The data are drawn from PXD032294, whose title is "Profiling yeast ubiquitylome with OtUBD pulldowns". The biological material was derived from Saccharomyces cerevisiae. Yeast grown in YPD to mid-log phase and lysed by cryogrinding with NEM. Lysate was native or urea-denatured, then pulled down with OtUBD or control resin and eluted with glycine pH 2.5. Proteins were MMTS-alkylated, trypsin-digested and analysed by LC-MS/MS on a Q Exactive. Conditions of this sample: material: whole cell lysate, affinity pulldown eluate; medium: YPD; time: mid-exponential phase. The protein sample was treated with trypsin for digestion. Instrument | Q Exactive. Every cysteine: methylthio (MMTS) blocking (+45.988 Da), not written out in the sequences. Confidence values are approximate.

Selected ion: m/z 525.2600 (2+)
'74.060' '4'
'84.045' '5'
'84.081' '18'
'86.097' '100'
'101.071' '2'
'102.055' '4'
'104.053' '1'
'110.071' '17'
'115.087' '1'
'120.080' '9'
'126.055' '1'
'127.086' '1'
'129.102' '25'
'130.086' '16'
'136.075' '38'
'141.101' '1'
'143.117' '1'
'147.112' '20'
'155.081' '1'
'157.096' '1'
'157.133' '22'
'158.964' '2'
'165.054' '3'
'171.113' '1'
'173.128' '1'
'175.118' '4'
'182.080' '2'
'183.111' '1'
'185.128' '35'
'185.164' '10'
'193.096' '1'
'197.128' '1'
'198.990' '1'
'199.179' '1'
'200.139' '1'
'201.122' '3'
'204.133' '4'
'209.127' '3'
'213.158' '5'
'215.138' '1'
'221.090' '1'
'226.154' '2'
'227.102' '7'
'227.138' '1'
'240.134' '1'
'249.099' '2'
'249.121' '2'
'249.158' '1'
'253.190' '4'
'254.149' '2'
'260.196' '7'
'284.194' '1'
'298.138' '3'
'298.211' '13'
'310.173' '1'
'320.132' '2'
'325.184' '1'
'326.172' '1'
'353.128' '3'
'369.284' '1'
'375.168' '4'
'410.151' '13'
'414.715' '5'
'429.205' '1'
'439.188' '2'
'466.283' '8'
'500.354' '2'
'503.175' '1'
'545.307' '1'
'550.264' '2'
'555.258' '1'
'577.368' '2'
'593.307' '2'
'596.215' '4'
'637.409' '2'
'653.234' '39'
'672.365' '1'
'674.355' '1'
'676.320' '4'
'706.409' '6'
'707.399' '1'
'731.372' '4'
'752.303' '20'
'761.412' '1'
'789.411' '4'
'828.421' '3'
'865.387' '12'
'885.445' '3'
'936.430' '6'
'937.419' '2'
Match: LAVQLDNCK (probable, 90%)
Formula: C43H76N12O14S2 | Monoisotopic mass: 1048.5045 Da | Precursor error: +0.9 ppm | Backbone bonds with an ion: 5 of 8 | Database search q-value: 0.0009 | Observed mass: 1048.505 Da
Fragment assignments:
ion	m/z
Imm-Q-NH3	84.045
Imm-K-NH3	84.081
Imm-L/I	86.097
Imm-Q	101.071
y1-H2O	129.102
y1-NH3	130.086
y1	147.112
a2	157.133
b2	185.128
b3	284.194
y3	410.151
y7	865.387
y8	936.430